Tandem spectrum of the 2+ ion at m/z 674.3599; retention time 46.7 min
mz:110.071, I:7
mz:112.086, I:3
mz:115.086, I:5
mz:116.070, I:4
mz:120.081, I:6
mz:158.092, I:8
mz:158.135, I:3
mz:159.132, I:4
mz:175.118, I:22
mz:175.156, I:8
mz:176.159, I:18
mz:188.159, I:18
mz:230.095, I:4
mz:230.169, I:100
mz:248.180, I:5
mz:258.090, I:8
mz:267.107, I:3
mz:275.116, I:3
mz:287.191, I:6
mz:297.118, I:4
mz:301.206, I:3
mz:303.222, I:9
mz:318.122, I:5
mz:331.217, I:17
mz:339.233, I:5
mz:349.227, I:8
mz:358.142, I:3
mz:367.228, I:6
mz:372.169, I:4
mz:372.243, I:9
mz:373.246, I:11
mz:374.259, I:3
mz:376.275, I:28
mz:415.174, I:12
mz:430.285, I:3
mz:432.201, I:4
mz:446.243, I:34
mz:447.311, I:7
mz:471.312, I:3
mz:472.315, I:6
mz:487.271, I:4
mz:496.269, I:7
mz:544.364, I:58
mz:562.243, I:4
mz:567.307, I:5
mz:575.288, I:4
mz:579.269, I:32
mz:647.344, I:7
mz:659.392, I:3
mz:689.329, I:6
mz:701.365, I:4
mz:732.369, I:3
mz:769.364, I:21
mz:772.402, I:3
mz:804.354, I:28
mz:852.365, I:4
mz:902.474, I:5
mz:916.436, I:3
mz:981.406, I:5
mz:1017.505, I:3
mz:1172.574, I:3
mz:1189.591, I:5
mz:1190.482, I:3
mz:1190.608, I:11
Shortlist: {"[TMT6plex]-TN[Deamidated]ENDPAK[TMT6plex]": "99%"}
Modified residues: a TMT 6/10/11-plex tag on the N-terminus, deamidation on N2 and a TMT 6/10/11-plex tag on K8
Elemental formula: C51[13C]8H96N12[15N]2O21
Theoretical neutral mass: 1346.7084 Da
Mass error: -2.3 ppm
Explained intensity: 47%
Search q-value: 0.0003
From protein: Small ribosomal subunit protein mS29 (DAP3, P51398)
Species: Homo sapiens
Order not shown by the fragments: none
Peak identities: 230.169 whole tag, 303.222 a1+, 331.217 b1+, 376.275 y1+, 430.285 y2-NH3+, 446.243 b2+, 447.311 y2+, 544.364 y3+, 575.288 b3+, 659.392 y4+, 689.329 b4+, 804.354 b5+, 902.474 y6+, 1017.505 y7+

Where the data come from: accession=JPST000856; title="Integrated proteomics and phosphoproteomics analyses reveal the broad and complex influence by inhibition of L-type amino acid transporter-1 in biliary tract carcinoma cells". The sample was obtained from Homo sapiens. Sample conditions: strain: KKU-213; material: biliary tract cancer cells; extract: whole proteome. Proteins were proteolysed with trypsin. Instrument used: Q Exactive.